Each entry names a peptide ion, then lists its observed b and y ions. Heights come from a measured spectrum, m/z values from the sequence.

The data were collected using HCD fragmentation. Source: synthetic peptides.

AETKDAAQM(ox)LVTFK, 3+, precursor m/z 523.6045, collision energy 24
peak 147.113 / 6 "y1" | peak 201.087 / 33 "b2" | peak 247.652 / 1 "y4²⁺" | peak 294.181 / 8 "y2" | peak 302.135 / 2 "b3" |
peak 304.194 / 1 "y5²⁺" | peak 308.650 / 2 "b6²⁺" | peak 344.169 / 4 "b7²⁺" | peak 377.712 / 8 "y6²⁺" | peak 395.229 / 25 "y3" |
peak 408.198 / 14 "b8²⁺" | peak 430.230 / 1 "b4" | peak 441.741 / 11 "y7²⁺" | peak 477.260 / 2 "y8²⁺" | peak 481.716 / 27 "b9²⁺" |
peak 494.297 / 28 "y4" | peak 538.258 / 4 "b10²⁺" | peak 545.257 / 2 "b5" | peak 570.292 / 1 "y10²⁺" | peak 587.792 / 1 "b11²⁺" |
peak 607.381 / 34 "y5" | peak 616.294 / 9 "b6" | peak 634.339 / 8 "y11²⁺" | peak 638.316 / 1 "b12²⁺" | peak 684.863 / 100 "y12²⁺" |
peak 687.331 / 20 "b7" | peak 711.850 / 1 "b13²⁺" | peak 749.385 / 10 "y13²⁺" | peak 754.417 / 32 "y6" | peak 815.389 / 10 "b8" |
peak 882.475 / 6 "y7" | peak 953.512 / 1 "y8" | peak 962.425 / 5 "b9" | peak 1024.550 / 1 "y9" | peak 1075.509 / 1 "b10" |
peak 1139.577 / 2 "y10"

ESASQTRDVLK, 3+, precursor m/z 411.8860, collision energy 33
peak 147.113 / 85 "y1" | peak 217.082 / 3 "b2" | peak 260.197 / 25 "y2" | peak 315.700 / 3 "y5²⁺" | peak 359.265 / 15 "y3" |
peak 366.224 / 17 "y6²⁺" | peak 430.253 / 16 "y7²⁺" | peak 473.769 / 100 "y8²⁺" | peak 509.288 / 45 "y9²⁺" | peak 552.804 / 13 "y10²⁺" |
peak 630.393 / 4 "y5" | peak 731.441 / 19 "y6" | peak 859.500 / 6 "y7" | peak 946.532 / 8 "y8"

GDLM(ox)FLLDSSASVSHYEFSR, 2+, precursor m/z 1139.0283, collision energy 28
peak 175.119 / 20 "y1" | peak 262.151 / 19 "y2" | peak 409.219 / 20 "y3" | peak 433.175 / 18 "b4" | peak 538.262 / 14 "y4" |
peak 580.244 / 42 "b5" | peak 693.328 / 53 "b6" | peak 701.325 / 20 "y5" | peak 806.412 / 45 "b7" | peak 922.944 / 42 "y16²⁺" |
peak 925.416 / 100 "y7" | peak 1053.004 / 20 "y18²⁺" | peak 1111.517 / 71 "y9" | peak 1182.554 / 39 "y10" | peak 1269.586 / 41 "y11" |
peak 1356.618 / 87 "y12" | peak 1471.645 / 68 "y13" | peak 1584.729 / 50 "y14"

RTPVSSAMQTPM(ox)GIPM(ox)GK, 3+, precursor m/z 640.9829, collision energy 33
peak 147.113 / 21 "y1" | peak 204.134 / 10 "y2" | peak 350.193 / 9 "b7²⁺" | peak 415.713 / 3 "b8²⁺" | peak 431.712 / 58 "y8²⁺" |
peak 448.222 / 100 "y4" | peak 454.277 / 5 "b4" | peak 482.236 / 3 "y9²⁺" | peak 530.266 / 4 "b10²⁺" | peak 541.309 / 5 "b5" |
peak 618.328 / 18 "y6" | peak 628.341 / 13 "b6" | peak 699.378 / 96 "b7" | peak 765.363 / 11 "y7" | peak 830.419 / 49 "b8" |
peak 862.416 / 49 "y8" | peak 958.477 / 33 "b9" | peak 963.464 / 6 "y9" | peak 1059.525 / 27 "b10"

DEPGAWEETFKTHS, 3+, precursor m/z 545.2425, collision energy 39
peak 106.050 / 77 "y1" | peak 243.109 / 59 "y2" | peak 245.077 / 100 "b2" | peak 344.156 / 30 "y3" | peak 472.251 / 26 "y4" |
peak 582.770 / 9 "y9²⁺" | peak 618.288 / 8 "y10²⁺" | peak 619.320 / 18 "y5" | peak 646.799 / 12 "y11²⁺" | peak 720.367 / 23 "y6" |
peak 849.410 / 23 "y7" | peak 978.453 / 23 "y8" | peak 1164.532 / 8 "y9"